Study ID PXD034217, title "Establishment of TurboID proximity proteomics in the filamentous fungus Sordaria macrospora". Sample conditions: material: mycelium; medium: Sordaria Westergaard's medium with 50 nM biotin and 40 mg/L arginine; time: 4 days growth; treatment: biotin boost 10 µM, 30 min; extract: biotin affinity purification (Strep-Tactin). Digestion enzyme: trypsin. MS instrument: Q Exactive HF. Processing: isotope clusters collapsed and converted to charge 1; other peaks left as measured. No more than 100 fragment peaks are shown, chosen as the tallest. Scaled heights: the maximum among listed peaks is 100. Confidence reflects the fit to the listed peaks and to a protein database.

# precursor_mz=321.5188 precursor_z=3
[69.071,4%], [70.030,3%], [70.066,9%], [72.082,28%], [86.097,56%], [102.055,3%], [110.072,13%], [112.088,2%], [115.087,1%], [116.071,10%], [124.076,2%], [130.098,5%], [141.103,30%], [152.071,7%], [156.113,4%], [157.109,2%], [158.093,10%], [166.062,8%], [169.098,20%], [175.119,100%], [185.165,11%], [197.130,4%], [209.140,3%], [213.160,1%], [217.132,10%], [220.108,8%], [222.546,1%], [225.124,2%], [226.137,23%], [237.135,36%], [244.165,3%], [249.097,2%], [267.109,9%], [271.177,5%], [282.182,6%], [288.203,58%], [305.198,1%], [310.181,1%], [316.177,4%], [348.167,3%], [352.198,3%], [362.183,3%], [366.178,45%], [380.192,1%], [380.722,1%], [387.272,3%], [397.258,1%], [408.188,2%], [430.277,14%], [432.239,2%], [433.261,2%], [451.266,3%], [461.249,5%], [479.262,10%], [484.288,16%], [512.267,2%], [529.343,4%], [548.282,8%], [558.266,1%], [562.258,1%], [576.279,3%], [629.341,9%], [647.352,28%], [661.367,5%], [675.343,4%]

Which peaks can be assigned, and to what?
y1 +R at 175.12, y2 +I at 288.20, y3 +V at 387.27, y4 +N(-17.03) at 484.29, y7++ +HEL at 432.24, b2 +VH at 237.14, b3 +E at 366.18, b4 +L at 479.26, b5 +N(-17.03) at 576.28, b6 +V at 675.34, y1-H2O at 157.11, y1-NH3 at 158.09, y2-NH3 at 271.18, b3-H2O at 348.17, b4-H2O at 461.25, b5-H2O at 558.27, a2 at 209.14, a4 at 451.27, a5 at 548.28, a6 at 647.35, int(VI-CO) at 185.17, int(VI) at 213.16, int(HE-H2O) at 249.10, int(HE) at 267.11, int(HEL-H2O) at 362.18, int(HEL) at 380.19, immonium V at 72.08, immonium L/I at 86.10, immonium E at 102.06, immonium H at 110.07, immonium R-NH3 at 112.09

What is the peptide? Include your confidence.
VHELN(-17.03)VIR
Confidence: 0.90

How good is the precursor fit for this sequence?
Against the calculated m/z of 321.5188, the error is +0.1 ppm.

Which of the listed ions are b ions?
b2, b3, b4, b5 and b6.

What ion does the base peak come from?
m/z 175.119 is identified as y1, representing the last residue (R), charge 1+.